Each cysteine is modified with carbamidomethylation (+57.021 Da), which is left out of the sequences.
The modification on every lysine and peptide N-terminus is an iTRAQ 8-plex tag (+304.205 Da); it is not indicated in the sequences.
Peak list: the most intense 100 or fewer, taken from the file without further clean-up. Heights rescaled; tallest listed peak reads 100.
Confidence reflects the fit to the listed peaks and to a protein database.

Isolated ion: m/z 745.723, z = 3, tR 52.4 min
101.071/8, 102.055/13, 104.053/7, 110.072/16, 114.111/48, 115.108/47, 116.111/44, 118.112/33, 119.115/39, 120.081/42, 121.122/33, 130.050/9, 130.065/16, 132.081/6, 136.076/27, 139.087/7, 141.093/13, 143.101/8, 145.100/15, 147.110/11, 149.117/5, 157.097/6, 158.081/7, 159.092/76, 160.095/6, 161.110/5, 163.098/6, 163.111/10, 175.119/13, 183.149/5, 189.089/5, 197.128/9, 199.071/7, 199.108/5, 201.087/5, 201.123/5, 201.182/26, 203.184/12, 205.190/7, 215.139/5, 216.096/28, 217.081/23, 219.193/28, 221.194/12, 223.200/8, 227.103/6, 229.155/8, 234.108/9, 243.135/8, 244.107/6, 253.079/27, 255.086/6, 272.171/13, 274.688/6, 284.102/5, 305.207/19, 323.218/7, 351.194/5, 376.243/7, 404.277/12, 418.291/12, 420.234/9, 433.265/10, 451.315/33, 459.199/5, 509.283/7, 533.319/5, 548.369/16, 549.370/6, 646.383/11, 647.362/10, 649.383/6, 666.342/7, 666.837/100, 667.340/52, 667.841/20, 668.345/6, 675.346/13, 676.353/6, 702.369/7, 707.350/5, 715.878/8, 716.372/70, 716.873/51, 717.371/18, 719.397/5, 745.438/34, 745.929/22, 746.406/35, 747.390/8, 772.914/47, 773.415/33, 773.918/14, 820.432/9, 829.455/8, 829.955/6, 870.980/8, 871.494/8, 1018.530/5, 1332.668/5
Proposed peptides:
  AGVVRDDEADVLLTGWNT - confident, 99%
Modified residues: only the fixed ones; Monoisotopic mass: 2234.1486 Da; Matched intensity: 53%; Cleavages seen: 9 of 17; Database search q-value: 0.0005; Observed mass: 2234.147 Da
Peak labels: 102.055 y1-H2O | 114.111 reporter | 115.108 reporter | 116.111 reporter | 118.112 reporter | 119.115 reporter | 121.122 reporter | 159.092 W immonium | 160.095 W immonium M+1 | 216.096 y2-H2O | 217.081 y2-NH3 | 234.108 y2 | 376.243 b1 | 433.265 b2 | 459.199 y4-H2O | 509.283 b7++ | 666.837 b10++ | 667.340 b10++ M+1 | 667.841 b10++ M+2 | 668.345 b10++ M+3 | 716.372 b11++ | 716.873 b11++ M+1 | 717.371 b11++ M+2 | 772.914 b12++ | 773.415 b12++ M+1 | 773.918 b12++ M+2 | 829.455 b13++ | 829.955 b13++ M+1 | 870.980 b14-H2O++ | 1018.530 y9 | 1332.668 b10

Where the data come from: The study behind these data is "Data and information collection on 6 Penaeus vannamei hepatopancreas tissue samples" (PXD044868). This one is from Penaeus vannamei. Recorded for this sample: material: hepatopancreas; treatment: white spot syndrome virus infection; time: 12 h post infection. enzyme=trypsin. Instrument = Q Exactive HF.